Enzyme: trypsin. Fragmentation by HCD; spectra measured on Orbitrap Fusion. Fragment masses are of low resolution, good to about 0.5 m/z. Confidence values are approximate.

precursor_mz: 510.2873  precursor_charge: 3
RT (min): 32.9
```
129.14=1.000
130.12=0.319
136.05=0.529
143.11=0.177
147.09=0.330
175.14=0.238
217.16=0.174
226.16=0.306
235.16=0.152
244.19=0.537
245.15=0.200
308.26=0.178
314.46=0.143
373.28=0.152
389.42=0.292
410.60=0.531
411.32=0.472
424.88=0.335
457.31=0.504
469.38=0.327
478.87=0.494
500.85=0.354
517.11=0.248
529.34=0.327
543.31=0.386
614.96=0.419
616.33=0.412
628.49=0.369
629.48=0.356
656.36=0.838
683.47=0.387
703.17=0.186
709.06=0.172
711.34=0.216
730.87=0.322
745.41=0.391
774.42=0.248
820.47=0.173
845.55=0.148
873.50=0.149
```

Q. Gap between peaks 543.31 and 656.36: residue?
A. The gap amounts to 113.05; the matching residue is leucine or isoleucine (L/I) at residue mass 113.08.

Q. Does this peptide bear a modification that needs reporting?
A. Modifications to report: none.

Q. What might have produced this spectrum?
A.
1) ASRDLLKEFPQPK - 0.99

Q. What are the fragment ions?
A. 129.14 [y1-18] | 147.09 [y1] | 226.16 [y2-18] | 235.16 [y4^2] | 244.19 [y2] | 373.28 [y6^2] | 457.31 [b8^2] | 469.38 [y4] | 543.31 [b5] | 616.33 [y5] | 656.36 [b6] | 745.41 [y6] | 873.50 [y7]

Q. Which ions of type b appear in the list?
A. b5, b6 and b8.